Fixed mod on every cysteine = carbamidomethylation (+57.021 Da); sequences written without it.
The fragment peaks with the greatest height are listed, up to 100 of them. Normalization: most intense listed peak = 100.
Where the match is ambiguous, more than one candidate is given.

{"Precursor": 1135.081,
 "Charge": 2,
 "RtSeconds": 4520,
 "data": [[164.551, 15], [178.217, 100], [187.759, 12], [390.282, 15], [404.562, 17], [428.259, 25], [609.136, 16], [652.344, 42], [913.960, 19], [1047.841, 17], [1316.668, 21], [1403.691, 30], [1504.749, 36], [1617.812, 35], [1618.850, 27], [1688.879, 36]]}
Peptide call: GTAITHALTSASTLCQVEPVGR - fairly high
Molecular formula: C95H161N29O33S
Monoisotopic mass: 2268.1532 Da
Matched intensity: 48%
Cleavages seen: 6 of 21
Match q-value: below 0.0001
Protein match: DnaJ homolog subfamily C member 2 (DNAJC2, Q99543)
Protein positions: 12-33
Protein's organism: Homo sapiens
Residues the ladder does not order: G1-H6, A11-E18, P19-R22
Fragment annotation: 428.26 = y4; 652.34 = b7; 1316.67 = y12; 1403.69 = y13; 1504.75 = y14; 1617.81 = y15; 1688.88 = y16

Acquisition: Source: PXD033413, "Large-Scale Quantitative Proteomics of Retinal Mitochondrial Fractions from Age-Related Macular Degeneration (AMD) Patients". The sample was taken from Homo sapiens. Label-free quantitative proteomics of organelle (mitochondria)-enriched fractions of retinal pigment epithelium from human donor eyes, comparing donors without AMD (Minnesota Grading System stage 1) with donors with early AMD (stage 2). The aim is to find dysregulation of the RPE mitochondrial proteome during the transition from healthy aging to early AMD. Experimental condition: material: retinal pigment epithelium, organelle-enriched fraction; clinical group: no AMD (Minnesota Grading System stage 1). Proteolysis: trypsin. Note that the instrument was Orbitrap Fusion Lumos.